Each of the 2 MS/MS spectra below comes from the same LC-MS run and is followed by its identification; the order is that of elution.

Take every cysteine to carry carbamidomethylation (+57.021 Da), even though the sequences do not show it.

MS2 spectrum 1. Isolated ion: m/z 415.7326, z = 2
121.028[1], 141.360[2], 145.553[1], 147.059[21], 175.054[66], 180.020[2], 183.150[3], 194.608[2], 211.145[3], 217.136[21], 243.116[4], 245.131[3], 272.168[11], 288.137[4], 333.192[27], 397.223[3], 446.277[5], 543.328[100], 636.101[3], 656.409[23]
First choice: [Carbamyl]-MIPIWK
Chance of being right: 0.95
Error: -1.7 ppm | From protein: Protein N-terminal glutamine amidohydrolase (NTAQ1, Q96HA8) | Position in protein: 61-66 | Order not shown by the fragments: W5-K6
Fragment matches:
333.19 → y2
446.28 → y3
543.33 → y4
272.17 → y4^2
656.41 → y5
175.05 → b1
288.14 → b2
147.06 → a1
183.15 → internal IP-CO
211.15 → internal IP
397.22 → internal PIW

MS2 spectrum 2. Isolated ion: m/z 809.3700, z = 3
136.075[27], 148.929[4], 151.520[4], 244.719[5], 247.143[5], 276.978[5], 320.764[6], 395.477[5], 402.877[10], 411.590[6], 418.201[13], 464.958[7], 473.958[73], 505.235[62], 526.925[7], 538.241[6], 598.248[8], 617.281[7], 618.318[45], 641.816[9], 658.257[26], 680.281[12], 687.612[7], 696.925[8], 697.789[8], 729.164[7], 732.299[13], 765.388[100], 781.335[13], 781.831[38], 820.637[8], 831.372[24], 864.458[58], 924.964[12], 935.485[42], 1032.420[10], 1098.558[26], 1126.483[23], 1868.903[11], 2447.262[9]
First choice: [Acetyl]-NHDQYPLEECYAVFISNER
Chance of being right: 0.90
Error: +9.8 ppm | From protein: Protein N-terminal glutamine amidohydrolase (NTAQ1, Q96HA8) | Position in protein: 41-59 | Order not shown by the fragments: N1-C10, N17-E18
Fragment matches:
418.20 → y3
505.24 → y4
618.32 → y5
765.39 → y6
864.46 → y7
935.49 → y8
1098.56 → y9
1126.48 → b18^2
247.14 → internal VF
136.08 → imm Y

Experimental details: Species: Homo sapiens. The protein sample was treated with trypsin for digestion. The spectra were recorded with HCD fragmentation.